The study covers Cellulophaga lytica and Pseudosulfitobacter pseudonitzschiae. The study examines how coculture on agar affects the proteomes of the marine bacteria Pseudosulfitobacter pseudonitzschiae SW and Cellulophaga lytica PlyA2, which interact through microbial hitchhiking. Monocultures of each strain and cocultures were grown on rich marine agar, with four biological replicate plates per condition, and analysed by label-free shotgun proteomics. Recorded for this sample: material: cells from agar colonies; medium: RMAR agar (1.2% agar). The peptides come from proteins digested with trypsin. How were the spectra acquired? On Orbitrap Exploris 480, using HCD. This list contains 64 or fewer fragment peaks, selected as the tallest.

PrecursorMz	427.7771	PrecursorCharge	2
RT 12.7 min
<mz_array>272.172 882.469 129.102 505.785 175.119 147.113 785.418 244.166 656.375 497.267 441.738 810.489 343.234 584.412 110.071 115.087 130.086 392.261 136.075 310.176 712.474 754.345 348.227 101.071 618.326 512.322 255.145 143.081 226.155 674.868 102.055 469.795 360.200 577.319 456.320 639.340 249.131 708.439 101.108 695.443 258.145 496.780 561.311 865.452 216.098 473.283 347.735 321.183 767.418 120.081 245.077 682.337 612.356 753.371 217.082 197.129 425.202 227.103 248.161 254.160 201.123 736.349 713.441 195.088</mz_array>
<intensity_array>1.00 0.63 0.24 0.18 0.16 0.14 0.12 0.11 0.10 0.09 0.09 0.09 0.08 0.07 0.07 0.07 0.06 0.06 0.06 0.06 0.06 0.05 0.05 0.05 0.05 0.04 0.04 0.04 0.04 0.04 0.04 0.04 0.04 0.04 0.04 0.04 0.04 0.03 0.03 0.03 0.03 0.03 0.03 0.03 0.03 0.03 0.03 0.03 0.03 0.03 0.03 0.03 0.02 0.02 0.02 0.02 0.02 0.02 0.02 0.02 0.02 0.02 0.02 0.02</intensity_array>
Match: AAQKLPVK [near certain]
Modified residues: none
Molecular formula: C39H71N11O10
Theoretical neutral mass: 853.5385 Da
Mass error: +1.3 ppm
Explained intensity: 22%
Organism: Cellulophaga lytica
Observed mass: 853.540 Da
Peptide ends: one end was not made by the enzyme
Order not fixed by the main ion series: P6-V7
Peak assignments:
147.113,y1 +K
343.234,y3 +PV
456.320,y4 +L
584.412,y5 +K
712.474,y6 +Q
392.261,y7++ +A
143.081,b2 +AA
512.322,b5 +QKL
708.439,b7 +PV
129.102,y1-H2O
130.086,y1-NH3
695.443,y6-NH3
348.227,y6-NH3++
115.087,a2
101.071,immonium Q
101.108,immonium K